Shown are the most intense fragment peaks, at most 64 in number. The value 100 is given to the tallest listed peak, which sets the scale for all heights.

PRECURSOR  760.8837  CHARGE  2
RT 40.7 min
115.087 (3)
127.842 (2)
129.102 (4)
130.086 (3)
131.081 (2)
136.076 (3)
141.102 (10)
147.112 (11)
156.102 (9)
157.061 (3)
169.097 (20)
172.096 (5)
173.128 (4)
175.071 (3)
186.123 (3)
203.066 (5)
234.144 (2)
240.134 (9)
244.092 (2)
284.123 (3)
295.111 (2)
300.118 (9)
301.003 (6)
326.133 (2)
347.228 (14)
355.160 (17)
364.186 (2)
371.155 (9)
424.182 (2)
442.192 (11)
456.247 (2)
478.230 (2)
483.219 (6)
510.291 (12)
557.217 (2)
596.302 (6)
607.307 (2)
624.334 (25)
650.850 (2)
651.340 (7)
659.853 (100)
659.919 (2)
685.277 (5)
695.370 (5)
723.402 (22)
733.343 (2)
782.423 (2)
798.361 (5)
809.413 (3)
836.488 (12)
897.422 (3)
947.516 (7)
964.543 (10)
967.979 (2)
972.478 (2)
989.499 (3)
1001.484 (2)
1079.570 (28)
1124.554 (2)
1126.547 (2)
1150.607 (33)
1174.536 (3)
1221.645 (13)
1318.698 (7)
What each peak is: y1 +K at 147.112, y2 +K[Lactyl] at 347.228, y3 +Y at 510.291, y4 +N at 624.334, y5 +V at 723.402, y6 +L at 836.488, y7 +Q at 964.543, y8 +D at 1079.570, y9 +A at 1150.607, y10 +A at 1221.645, y11 +P at 1318.698, y11^2+ at 659.853, b2 +SD at 203.066, b3 +P at 300.118, b4 +A at 371.155, b5 +A at 442.192, b6 +D at 557.217, b7 +Q at 685.277, b8 +L at 798.361, b9 +V at 897.422, b11 +NY at 1174.536, y1-18 at 129.102, y1-17 at 130.086, y4-17 at 607.307, y7-17 at 947.516, y11-18^2+ at 650.850, y11-17^2+ at 651.340, b5-18 at 424.182, a2 at 175.071, PA-28 internal at 141.102, PA internal at 169.097, PAA internal at 240.134, DQ internal at 244.092, DPA internal at 284.123, DPAA internal at 355.160, YK[Lactyl] internal at 364.186, DQLV internal at 456.247, NYK[Lactyl] internal at 478.230, PAADQ internal at 483.219, PAADQL internal at 596.302, imm. Y at 136.076
Likeliest peptide: SDPAADQLVNYK[Lactyl]K
Conf.: probable, 90%
Mods: lactylation on K12
Formula: C66H105N17O24
Calculated mass: 1519.7518 Da
Mass error: +0.7 ppm
Intensity explained: 86%
Cleavages seen: 11 of 12
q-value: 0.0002
Observed mass: 1519.753 Da
Order not shown by the fragments: S1-D2

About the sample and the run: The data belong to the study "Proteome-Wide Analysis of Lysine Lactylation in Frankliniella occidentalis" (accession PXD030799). Sample organism: Frankliniella sp. BIOUG14947-G11. Proteins were digested with trypsin. The fragmentation method was HCD, and the measurements were made on Q Exactive HF.